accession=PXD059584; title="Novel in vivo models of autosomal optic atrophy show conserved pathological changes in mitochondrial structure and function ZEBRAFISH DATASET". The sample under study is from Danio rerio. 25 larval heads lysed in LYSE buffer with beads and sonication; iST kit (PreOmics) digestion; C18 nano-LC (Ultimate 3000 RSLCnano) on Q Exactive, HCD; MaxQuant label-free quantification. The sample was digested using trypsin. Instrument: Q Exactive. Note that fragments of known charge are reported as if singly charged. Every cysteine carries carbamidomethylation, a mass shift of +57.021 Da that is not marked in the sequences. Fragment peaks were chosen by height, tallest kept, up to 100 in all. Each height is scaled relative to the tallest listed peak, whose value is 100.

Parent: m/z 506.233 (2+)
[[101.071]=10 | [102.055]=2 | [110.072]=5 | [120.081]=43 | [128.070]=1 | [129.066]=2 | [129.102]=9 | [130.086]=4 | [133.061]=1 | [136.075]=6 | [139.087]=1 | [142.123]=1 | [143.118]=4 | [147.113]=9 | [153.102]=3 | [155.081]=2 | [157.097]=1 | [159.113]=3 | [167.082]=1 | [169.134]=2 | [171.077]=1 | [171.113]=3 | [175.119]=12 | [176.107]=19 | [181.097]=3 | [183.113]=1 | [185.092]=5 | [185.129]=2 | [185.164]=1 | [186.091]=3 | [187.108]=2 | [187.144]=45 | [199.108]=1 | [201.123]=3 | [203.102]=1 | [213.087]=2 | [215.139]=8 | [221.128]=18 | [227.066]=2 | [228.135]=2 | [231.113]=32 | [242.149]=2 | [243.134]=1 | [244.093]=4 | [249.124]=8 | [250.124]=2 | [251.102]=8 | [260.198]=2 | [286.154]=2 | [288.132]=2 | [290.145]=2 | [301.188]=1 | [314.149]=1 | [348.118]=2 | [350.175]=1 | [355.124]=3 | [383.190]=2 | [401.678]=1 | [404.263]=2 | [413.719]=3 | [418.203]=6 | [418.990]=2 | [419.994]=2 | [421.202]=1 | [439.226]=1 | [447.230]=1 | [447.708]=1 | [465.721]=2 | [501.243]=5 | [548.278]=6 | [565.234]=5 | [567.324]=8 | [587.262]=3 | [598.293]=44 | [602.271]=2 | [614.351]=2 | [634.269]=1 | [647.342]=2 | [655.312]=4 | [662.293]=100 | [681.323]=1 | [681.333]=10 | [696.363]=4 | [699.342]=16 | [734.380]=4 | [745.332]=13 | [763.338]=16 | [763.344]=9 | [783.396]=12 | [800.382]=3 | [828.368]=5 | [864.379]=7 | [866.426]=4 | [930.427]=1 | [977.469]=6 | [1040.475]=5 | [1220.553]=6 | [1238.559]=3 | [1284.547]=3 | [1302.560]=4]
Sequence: FTTPM(ox)QDR
Probability: 99%
Formula: C42H66N12O15S; Share of listed intensity explained: 54%; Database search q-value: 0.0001; Organism: Danio rerio; Neutral mass: 1010.451 Da; Residues the ladder does not order: none
Assignments:
Q immonium 101.071
F immonium 120.081
int(TP-CO) 171.113
y1 175.119
int(TP-H2O) 181.097
int(TT-H2O) 185.092
int(TP) 199.108
int(TT) 203.102
a2 221.128
b2-H2O 231.113
int(QD) 244.093
b2 249.124
y2 290.145
b3 350.175
y3 418.203
b4 447.230
y4-CH4SO 501.243
y4 565.234
y5-CH4SO 598.293
y5 662.293
y6-CH4SO 699.342
y6-H2O 745.332
y6 763.338
y7 864.379